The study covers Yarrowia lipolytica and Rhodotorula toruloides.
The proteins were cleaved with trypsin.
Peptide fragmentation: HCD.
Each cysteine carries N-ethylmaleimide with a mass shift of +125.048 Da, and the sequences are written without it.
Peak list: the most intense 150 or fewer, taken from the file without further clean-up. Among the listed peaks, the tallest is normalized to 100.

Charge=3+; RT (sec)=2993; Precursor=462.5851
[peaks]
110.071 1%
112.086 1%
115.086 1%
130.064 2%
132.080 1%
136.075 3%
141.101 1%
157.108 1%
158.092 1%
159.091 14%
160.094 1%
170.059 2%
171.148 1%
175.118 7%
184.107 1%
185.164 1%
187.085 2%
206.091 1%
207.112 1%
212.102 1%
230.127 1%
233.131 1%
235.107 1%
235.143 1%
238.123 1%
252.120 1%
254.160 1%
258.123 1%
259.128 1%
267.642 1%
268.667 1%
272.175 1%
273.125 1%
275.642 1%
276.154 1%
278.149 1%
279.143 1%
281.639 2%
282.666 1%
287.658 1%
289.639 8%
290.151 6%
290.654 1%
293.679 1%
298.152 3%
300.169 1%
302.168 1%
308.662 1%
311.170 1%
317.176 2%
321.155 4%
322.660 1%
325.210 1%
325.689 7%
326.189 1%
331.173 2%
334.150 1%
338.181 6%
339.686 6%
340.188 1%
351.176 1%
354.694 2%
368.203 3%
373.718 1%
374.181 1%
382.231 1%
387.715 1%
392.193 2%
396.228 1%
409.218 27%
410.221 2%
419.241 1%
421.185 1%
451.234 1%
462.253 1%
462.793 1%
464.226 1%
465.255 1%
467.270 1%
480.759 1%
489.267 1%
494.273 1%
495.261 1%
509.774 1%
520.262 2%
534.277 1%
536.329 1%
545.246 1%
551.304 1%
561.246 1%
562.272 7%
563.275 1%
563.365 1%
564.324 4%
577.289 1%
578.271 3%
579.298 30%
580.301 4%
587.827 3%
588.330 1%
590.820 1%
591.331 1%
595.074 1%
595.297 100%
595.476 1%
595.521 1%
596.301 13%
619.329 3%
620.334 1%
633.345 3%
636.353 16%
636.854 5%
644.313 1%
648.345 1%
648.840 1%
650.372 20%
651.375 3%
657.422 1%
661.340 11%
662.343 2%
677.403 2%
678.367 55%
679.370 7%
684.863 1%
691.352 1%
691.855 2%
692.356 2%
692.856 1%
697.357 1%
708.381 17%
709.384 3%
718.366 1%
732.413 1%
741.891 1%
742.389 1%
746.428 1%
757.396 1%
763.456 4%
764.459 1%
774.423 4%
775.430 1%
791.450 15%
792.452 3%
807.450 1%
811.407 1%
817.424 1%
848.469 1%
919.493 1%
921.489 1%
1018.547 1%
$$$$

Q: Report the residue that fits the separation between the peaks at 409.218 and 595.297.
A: It works out to 186.079, which fits tryptophan (W) (residue mass 186.079).

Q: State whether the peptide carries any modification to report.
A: No, there is none to report.

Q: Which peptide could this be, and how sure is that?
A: {"NPRPNVLWAYR": 0.99}

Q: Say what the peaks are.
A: Imm-R-NH3 = 112.086; Imm-Y = 136.075; y1-H2O+ = 157.108; y1-NH3+ = 158.092; Imm-W = 159.091; Imm-W M+1 = 160.094; y1+ = 175.118; a2+ = 184.107; int AY-CO = 207.112; b2+ = 212.102; int WA-CO = 230.127; b4++ = 233.131; int AY = 235.107; int PR = 254.160; int WA = 258.123; int WA M+1 = 259.128; int LW-CO = 272.175; b5-NH3++ = 281.639; y4-NH3++ = 289.639; b5++ = 290.151; b5++ M+1 = 290.654; y4++ = 298.152; int LW = 300.169; int PNV = 311.170; y2-NH3+ = 321.155; b6-NH3++ = 331.173; y2+ = 338.181; b6++ = 339.686; y8+++ = 340.188; b3-NH3+ = 351.176; y5++ = 354.694; b3+ = 368.203; b7-NH3++ = 387.715; y3-NH3+ = 392.193; b7++ = 396.228; y3+ = 409.218; y3+ M+1 = 410.221; int WAY = 421.185; b4+ = 465.255; int RPNV = 467.270; b8-NH3++ = 480.759; b8++ = 489.267; y8++ = 509.774; a5+ = 551.304; b5-NH3+ = 562.272; b5-NH3+ M+1 = 563.275; int PRPNV = 564.324; y4-H2O+ = 577.289; y4-NH3+ = 578.271; b5+ = 579.298; b5+ M+1 = 580.301; y9++ = 587.827; y9++ M+1 = 588.330; y4+ = 595.297; y4+ M+1 = 596.301; y10++ = 636.353; y10++ M+1 = 636.854; a6+ = 650.372; a6+ M+1 = 651.375; b6-NH3+ = 661.340; b6-NH3+ M+1 = 662.343; int PRPNVL = 677.403; b6+ = 678.367; b6+ M+1 = 679.370; y5-NH3+ = 691.352; y5+ = 708.381; y5+ M+1 = 709.384; a7+ = 763.456; a7+ M+1 = 764.459; b7-NH3+ = 774.423; b7-NH3+ M+1 = 775.430; b7+ = 791.450; b7+ M+1 = 792.452; y6+ = 807.450; y7+ = 921.489; y8+ = 1018.547